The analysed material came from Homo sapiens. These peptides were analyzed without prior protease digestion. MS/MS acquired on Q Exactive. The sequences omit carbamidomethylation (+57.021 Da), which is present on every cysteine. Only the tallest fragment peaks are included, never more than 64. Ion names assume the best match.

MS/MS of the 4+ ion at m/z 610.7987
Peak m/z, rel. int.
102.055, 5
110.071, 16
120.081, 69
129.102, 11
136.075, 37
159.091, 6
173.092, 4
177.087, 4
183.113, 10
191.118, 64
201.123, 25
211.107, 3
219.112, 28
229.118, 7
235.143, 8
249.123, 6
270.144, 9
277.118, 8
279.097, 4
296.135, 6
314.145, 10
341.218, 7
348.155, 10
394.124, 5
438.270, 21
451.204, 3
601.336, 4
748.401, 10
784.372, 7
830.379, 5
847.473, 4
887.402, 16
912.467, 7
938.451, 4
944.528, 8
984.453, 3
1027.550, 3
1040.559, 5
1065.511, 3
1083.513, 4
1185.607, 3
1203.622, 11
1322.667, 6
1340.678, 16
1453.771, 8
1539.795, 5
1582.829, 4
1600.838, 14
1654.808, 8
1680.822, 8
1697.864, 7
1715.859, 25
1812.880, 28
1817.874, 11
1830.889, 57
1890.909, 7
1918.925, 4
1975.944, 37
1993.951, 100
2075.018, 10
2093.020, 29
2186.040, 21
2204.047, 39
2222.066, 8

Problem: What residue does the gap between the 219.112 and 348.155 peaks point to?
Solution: Observed 129.043, residue mass 129.043, matched to glutamate (E).

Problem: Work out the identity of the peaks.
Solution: [(102.055, "Imm-E"), (110.071, "Imm-H"), (120.081, "Imm-F"), (136.075, "Imm-Y"), (177.087, "y2"), (191.118, "a2"), (201.123, "EV-28 internal"), (211.107, "EV-18 internal"), (219.112, "b2"), (229.118, "EV internal"), (249.123, "FE-28 internal"), (277.118, "FE internal"), (279.097, "YD internal"), (296.135, "y3-18"), (314.145, "y3"), (348.155, "b3"), (394.124, "YDD internal"), (451.204, "y4"), (784.372, "y7"), (912.467, "y8"), (1040.559, "y9"), (1185.607, "y10-18"), (1203.622, "y10"), (1322.667, "y11-18"), (1340.678, "y11"), (1453.771, "y12"), (1582.829, "y13-18"), (1600.838, "y13"), (1697.864, "y14-18"), (1715.859, "y14"), (1812.880, "y15-18"), (1830.889, "y15"), (1975.944, "y16-18"), (1993.951, "y16"), (2075.018, "y17-18"), (2093.020, "y17"), (2204.047, "y18-18"), (2222.066, "y18")]

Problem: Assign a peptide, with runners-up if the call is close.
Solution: AFEVYDDFLHYKKGIYHHTG
ID confidence: almost certain
Next best: none close

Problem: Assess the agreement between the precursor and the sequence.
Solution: Calc. m/z 610.7985, error +0.4 ppm.

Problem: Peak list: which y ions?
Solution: y2, y3, y4, y7, y8, y9, y10, y11, y12, y13, y14, y15, y16, y17 and y18.